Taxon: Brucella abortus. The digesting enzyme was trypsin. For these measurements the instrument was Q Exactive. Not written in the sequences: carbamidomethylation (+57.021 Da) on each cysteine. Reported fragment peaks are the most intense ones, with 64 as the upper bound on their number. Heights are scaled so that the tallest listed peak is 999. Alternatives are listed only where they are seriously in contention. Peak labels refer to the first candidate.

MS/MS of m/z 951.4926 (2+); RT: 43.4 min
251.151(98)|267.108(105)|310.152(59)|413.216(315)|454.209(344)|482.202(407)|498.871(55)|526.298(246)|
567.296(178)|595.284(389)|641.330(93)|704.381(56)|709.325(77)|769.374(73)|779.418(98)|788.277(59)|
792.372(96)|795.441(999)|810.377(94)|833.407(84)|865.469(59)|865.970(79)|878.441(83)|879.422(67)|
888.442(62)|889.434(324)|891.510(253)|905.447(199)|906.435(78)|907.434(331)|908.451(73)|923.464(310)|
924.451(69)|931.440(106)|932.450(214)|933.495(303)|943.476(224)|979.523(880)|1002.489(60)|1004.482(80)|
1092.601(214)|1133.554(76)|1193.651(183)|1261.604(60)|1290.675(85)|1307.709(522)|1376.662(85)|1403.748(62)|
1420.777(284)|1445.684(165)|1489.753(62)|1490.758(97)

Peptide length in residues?
17 residues.

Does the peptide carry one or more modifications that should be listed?
No, none to report.

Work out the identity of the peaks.
413.22: y3 +HEK, 526.30: y4 +L, 641.33: y5 +D, 769.37: y6 +Q, 979.52: y8 +PL, 1092.60: y9 +L, 1193.65: y10 +T, 1307.71: y11 +N, 1420.78: y12 +L, 779.42: y13²⁺ +H, 865.47: y15²⁺ +TA, 482.20: b5, 595.28: b6 +L, 709.33: b7 +N, 810.38: b8 +T, 923.46: b9 +L, 567.30: b11²⁺ +PL, 1376.66: b13 +QD, 1489.75: b14 +L, 878.44: b16²⁺ +HE, 1290.68: y11-NH3, 1403.75: y12-NH3, 792.37: b8-H2O, 905.45: b9-H2O, 906.44: b9-NH3, 1002.49: b10-H2O, 251.15: internal HL, 267.11: internal HE, 310.15: internal TAH, 865.97: y15²⁺+i, 1490.76: b14+i

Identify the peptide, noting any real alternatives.
GDTAHLNTLPLQDLHEK
Est. probability: 99%
Other possibilities: none found

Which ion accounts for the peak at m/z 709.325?
m/z 709.325 is assigned as b7, that is, the first 7 residues (GDTAHLN), charge 1+.